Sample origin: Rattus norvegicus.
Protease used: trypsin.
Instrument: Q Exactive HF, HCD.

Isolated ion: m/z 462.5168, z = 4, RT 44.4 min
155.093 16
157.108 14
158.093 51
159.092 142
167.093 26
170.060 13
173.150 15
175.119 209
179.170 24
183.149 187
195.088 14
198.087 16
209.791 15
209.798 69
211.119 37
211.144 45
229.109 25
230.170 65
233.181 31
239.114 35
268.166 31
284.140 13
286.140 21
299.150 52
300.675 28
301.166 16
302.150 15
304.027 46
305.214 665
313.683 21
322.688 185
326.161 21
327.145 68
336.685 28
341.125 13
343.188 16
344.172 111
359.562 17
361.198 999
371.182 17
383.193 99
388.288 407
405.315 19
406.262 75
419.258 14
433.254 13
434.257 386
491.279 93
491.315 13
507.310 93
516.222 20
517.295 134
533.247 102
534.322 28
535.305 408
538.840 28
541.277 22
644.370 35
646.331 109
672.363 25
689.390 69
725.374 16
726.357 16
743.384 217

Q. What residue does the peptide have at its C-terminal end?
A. R (arginine).

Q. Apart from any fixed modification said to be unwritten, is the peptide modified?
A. Yes. What should be reported: a TMTpro tag on the N-terminus and a TMTpro tag on K4.

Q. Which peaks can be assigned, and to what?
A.
y1	175.119
y2	361.198
y4	533.247
y5	646.331
y6	743.384
b1	434.257
b2	535.305
b3	672.363
b3(2+)	336.685
y1-H2O	157.108
y1-NH3	158.093
y2-H2O	343.188
y2-NH3	344.172
y4-NH3	516.222
y6-H2O	725.374
y6-NH3	726.357
b2-H2O	517.295
a1	406.262
a2	507.310
a3	644.370
internal PL-CO	183.149
internal TH-CO	211.119
internal PL	211.144
internal TH	239.114
internal PLG	268.166
internal LGD	286.140
internal PLGD	383.193
imm W	159.092
cleaved tag	305.214

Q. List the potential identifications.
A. {"[+304.2071]-ETHK[+304.2071]PLGDWR": "99%"}

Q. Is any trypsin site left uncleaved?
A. Missed sites: 0.

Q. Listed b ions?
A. b1, b2 and b3.

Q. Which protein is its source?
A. Multifunctional fusion protein (Aldh4a1, B4F768), residues 558 to 567.